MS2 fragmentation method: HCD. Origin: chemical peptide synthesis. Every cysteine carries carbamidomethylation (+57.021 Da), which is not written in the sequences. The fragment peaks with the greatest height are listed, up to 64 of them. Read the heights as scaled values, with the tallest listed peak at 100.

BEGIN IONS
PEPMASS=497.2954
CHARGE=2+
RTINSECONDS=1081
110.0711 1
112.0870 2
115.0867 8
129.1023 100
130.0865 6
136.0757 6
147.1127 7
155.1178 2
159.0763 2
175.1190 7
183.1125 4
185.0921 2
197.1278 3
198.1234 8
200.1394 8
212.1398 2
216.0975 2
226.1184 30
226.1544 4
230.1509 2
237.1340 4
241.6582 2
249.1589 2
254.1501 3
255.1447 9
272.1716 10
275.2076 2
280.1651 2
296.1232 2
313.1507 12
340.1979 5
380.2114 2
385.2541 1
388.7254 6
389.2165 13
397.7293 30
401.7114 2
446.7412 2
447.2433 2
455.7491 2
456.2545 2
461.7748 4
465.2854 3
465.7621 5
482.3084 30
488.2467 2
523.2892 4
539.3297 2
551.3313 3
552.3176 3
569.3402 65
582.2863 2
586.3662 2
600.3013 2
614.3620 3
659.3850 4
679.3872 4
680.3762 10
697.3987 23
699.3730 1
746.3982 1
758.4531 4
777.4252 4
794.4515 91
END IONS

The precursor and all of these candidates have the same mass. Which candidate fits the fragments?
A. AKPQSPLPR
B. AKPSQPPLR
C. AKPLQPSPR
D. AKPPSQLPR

Answer: A (AKPQSPLPR). Count of matched b and y ions: 11 for A, 9 for B, 8 for C and 8 for D.

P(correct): 99%
Assignments: 794.4515 (y7) | 569.3402 (y5) | 397.7293 (y7^2) | 482.3084 (y4) | 226.1184 (internal PQ) | 697.3987 (y6) | 389.2165 (y7-NH3^2) | 313.1507 (internal PQS) | 680.3762 (y6-NH3) | 272.1716 (y2) | 255.1447 (y2-NH3) | 198.1234 (internal PQ-CO) | 200.1394 (b2) | 175.1190 (y1) | 388.7254 (y7-H2O^2) | 340.1979 (y6-H2O^2) | 679.3872 (y6-H2O) | 777.4252 (y7-NH3) | 183.1125 (b2-NH3) | 226.1544 (internal KP) | 523.2892 (internal PQSPL) | 461.7748 (y8^2) | 552.3176 (y5-NH3) | 551.3313 (y5-H2O) | 465.2854 (y4-NH3) | 241.6582 (y4^2) | 112.0870 (Imm-R-NH3) | 280.1651 (b3-NH3) | 185.0921 (internal SP) | 216.0975 (internal QS) | 385.2541 (y3)